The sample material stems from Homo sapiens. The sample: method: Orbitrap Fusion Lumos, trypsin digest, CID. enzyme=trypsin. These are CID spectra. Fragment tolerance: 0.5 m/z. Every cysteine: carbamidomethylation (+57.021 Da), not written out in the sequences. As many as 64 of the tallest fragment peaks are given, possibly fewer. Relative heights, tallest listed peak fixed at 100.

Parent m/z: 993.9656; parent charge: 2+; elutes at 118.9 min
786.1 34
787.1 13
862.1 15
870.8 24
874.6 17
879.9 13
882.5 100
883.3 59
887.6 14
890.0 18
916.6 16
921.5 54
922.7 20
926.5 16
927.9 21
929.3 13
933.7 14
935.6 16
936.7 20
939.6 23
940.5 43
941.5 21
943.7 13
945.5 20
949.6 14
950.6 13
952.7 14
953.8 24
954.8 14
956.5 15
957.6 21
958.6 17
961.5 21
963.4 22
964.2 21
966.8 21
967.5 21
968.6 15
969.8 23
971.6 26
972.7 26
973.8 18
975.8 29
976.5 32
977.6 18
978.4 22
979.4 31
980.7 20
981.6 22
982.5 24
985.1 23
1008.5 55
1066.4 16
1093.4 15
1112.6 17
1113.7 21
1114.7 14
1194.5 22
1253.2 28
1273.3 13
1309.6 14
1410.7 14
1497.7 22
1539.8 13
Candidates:
1) FVGWSTDWSPYADQSIK, fairly high, 90%
Modifications: none | Calculated monoisotopic mass: 1985.9159 Da | Error: +0.4 ppm | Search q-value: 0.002 | Source protein: Angiotensin-converting enzyme 2 (ACE2, Q9BYF1) | Protein positions: 603-619 | Measured neutral mass: 1985.917 Da | Residues whose order the peaks leave open: F1-W4, P10-K17
Peak annotations:
921.5  y_8
922.7  y_8 iso1
979.4  b_8
985.1  precursor-H2O²⁺
1008.5  y_9
1066.4  b_9
1194.5  y_10
1309.6  y_11
1410.7  y_12
1497.7  y_13